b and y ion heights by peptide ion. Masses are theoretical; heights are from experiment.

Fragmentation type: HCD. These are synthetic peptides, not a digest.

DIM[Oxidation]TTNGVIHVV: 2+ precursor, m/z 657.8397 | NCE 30
118.086  1779 = y1
217.155  1046 = y2
229.118  10000 = b2
354.214  5938 = y3
376.154  5586 = b3
467.298  2479 = y4
470.267  459 = y9++
477.201  450 = b4
543.784  1952 = y10++
566.366  643 = y5
623.388  1969 = y6
737.430  2727 = y7
838.478  3333 = y8
939.526  7720 = y9
1086.561  2891 = y10
1197.593  427 = b11

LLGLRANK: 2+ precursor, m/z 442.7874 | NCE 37
147.113  469 = y1
227.175  596 = b2
261.156  267 = y2
284.197  273 = b3
329.703  334 = y6++
332.193  347 = y3
386.245  717 = y7++
488.294  346 = y4
553.382  127 = b5
601.378  435 = y5
658.399  10000 = y6
738.462  281 = b7
771.484  4041 = y7

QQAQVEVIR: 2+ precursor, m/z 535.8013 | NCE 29
175.119  1730 = y1
257.124  1204 = b2
288.203  1912 = y2
328.162  1713 = b3
387.271  1963 = y3
407.743  1056 = y7++
516.314  8232 = y4
615.382  7354 = y5
743.441  3574 = y6
814.478  10000 = y7
942.537  396 = y8

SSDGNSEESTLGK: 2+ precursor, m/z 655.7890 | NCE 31
147.113  2668 = y1
175.071  1301 = b2
204.134  10000 = y2
290.098  435 = b3
317.218  4382 = y3
347.120  802 = b4
418.266  3311 = y4
461.163  425 = b5
505.298  5029 = y5
548.195  511 = b6
612.273  844 = y12++
634.341  5308 = y6
763.383  6738 = y7
850.415  6763 = y8

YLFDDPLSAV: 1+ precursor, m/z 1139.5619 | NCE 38
118.086  812 = y1
189.123  1194 = y2
276.155  1504 = y3
277.155  10000 = b2
389.239  265 = y4
424.223  564 = b3
486.292  2170 = y5
539.250  2849 = b4
654.277  854 = b5
751.330  400 = b6

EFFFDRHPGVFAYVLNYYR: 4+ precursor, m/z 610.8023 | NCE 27
175.119  358 = y1
308.148  332 = y4++
338.182  958 = y2
364.690  718 = y5++
414.224  138 = y6++
501.246  2161 = y3
567.262  324 = b9++
615.289  7612 = y4
616.796  1170 = b10++
690.330  1962 = b11++
725.849  8867 = b12++
728.373  5713 = y5
807.380  10000 = b13++
827.441  672 = y6
856.915  4875 = b14++
913.457  327 = b15++
970.478  350 = b16++
979.442  930 = b7

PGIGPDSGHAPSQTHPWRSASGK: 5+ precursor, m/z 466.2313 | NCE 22
147.113  543 = y1
155.081  3396 = b2
268.166  1696 = b3
291.166  530 = y3
296.828  876 = y8+++
325.187  1172 = b4
409.693  3562 = b9++
444.738  9233 = y8++
449.235  4458 = y5
480.244  7686 = y13+++
503.923  3550 = y14+++
513.267  1450 = y9++
537.267  5337 = b6
549.610  1404 = y15+++
563.791  1043 = y10++
597.628  966 = y17+++
601.283  942 = b13++
635.970  809 = y18+++
668.321  1838 = y19+++
671.337  754 = y12++
681.320  945 = b8
687.328  10000 = y20+++

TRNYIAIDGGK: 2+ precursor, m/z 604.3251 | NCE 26
147.113  1331 = y1
204.134  953 = y2
258.156  266 = b2
261.156  10000 = y3
376.183  3621 = y4
474.251  300 = b8++
489.267  1405 = y5
560.304  1754 = y6
648.346  2334 = b5
719.383  2062 = b6
832.468  3003 = b7
947.495  9741 = b8
950.494  905 = y9
1004.516  1233 = b9
1061.537  2571 = b10

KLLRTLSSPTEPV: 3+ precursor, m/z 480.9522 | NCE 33
118.086  360 = y1
215.139  10000 = y2
242.186  85 = b2
344.182  35 = y3
363.255  31 = b6++
406.771  88 = b7++
450.287  1000 = b8++
498.814  522 = b9++
511.371  95 = b4
549.338  884 = b10++
612.419  55 = b5
613.859  1030 = b11++
662.385  20 = b12++
725.503  202 = b6
812.535  227 = b7
899.567  853 = b8
1097.668  145 = b10

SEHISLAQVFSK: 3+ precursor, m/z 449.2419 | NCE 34
147.113  3562 = y1
191.110  184 = y3++
217.082  107 = b2
234.145  10000 = y2
240.644  232 = y4++
277.632  681 = b5++
304.674  116 = y5++
334.174  618 = b6++
340.192  81 = y6++
354.141  7646 = b3
369.693  456 = b7++
381.213  9414 = y3
433.722  72 = b8++
467.225  4287 = b4
480.282  5996 = y4
554.257  5679 = b5
608.340  2405 = y5
667.341  2413 = b6
679.377  1622 = y6
738.378  1946 = b7
792.461  72 = y7
866.437  523 = b8
879.493  86 = y8